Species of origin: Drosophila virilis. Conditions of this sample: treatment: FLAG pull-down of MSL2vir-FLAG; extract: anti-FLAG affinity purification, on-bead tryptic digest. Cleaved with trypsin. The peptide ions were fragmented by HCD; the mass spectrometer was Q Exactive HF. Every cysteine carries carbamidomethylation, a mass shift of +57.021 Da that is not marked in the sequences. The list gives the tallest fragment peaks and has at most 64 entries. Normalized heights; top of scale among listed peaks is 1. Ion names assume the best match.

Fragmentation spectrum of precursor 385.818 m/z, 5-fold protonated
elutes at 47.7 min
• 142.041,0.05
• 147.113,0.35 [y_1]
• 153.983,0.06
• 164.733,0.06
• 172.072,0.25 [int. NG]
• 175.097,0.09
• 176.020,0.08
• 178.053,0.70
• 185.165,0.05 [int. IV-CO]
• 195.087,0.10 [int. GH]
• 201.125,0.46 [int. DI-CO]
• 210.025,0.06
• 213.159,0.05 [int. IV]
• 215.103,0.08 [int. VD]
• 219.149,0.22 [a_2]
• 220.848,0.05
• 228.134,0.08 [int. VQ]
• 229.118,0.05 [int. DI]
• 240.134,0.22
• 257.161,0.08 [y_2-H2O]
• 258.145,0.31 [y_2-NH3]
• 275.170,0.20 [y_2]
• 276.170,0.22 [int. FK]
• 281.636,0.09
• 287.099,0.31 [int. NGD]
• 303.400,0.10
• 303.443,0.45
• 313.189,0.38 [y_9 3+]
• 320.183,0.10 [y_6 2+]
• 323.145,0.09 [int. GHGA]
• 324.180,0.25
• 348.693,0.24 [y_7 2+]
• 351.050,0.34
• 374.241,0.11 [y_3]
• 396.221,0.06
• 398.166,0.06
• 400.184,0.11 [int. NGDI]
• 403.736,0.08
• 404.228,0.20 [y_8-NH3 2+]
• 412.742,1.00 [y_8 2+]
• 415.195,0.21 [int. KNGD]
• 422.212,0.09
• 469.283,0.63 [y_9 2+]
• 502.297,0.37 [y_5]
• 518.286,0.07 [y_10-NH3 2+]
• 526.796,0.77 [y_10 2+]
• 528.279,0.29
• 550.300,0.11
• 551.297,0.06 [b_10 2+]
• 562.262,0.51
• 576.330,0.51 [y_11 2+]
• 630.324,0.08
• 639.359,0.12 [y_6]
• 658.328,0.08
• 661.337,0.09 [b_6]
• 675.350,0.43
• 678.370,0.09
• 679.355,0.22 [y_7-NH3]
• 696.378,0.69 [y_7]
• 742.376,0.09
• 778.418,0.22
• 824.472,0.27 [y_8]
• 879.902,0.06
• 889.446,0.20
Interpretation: VFKNGDIVDIKGHGAVQK
Confidence in the match: 99%
Modifications: none | Elemental formula: C86H141N25O25 | Calculated monoisotopic mass: 1924.0530 Da | Matched intensity: 64% | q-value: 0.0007 | Source protein: Large ribosomal subunit protein eL21 (Dvir\GJ15013, B4LQQ0) | Taxon: Drosophila virilis | Neutral mass: 1924.054 Da